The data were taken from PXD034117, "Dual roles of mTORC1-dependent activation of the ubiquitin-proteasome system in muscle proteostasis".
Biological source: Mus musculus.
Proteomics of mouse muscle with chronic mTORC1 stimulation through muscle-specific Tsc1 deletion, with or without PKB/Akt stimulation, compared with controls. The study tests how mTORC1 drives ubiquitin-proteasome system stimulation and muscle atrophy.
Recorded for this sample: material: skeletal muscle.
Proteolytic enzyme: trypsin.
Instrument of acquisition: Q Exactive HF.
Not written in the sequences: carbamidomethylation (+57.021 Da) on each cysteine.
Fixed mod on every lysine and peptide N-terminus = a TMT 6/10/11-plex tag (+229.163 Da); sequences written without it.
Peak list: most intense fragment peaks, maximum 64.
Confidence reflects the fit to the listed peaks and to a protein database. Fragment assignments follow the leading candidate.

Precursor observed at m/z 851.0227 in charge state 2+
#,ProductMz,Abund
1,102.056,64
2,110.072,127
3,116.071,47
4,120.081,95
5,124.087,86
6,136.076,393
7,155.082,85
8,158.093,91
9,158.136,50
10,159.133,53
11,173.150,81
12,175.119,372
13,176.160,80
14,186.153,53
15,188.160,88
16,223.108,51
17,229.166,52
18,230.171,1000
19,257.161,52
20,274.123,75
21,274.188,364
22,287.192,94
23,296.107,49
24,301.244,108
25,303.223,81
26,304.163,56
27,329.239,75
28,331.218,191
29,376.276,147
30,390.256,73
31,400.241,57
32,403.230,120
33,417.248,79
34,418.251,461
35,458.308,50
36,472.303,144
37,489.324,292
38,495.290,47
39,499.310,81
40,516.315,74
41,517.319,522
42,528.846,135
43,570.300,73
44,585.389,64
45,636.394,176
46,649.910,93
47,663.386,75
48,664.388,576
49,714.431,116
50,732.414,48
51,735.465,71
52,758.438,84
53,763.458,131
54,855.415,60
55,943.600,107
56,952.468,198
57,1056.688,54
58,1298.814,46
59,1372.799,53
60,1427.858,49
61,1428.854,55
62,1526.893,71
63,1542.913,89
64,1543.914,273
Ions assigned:
  102.06 immonium E
  158.09 y1-NH3
  175.12 y1
  230.17 intact tag
  257.16 y2-NH3
  274.19 y2
  301.24 a1
  329.24 b1
  403.23 y3
  528.85 b5^2+
  585.39 b6^2+
  649.91 b7^2+
  714.43 b8^2+
  758.44 y6
  943.60 b4
  1056.69 b5
  1298.81 b7
  1372.80 y9
  1427.86 b8
  1428.85 b8 13C
Candidate sequences:
- VKQELLEEVR - very strong
Modified residues: only the fixed ones
Molecular formula: C70[13C]8H135N17[15N]2O22
Precursor mass error: +4.1 ppm
Protein: Vasodilator-stimulated phosphoprotein (Vasp, P70460)
Position in protein: 342-351
Protein's organism: Mus musculus
Stretches of unproven order: K2-E4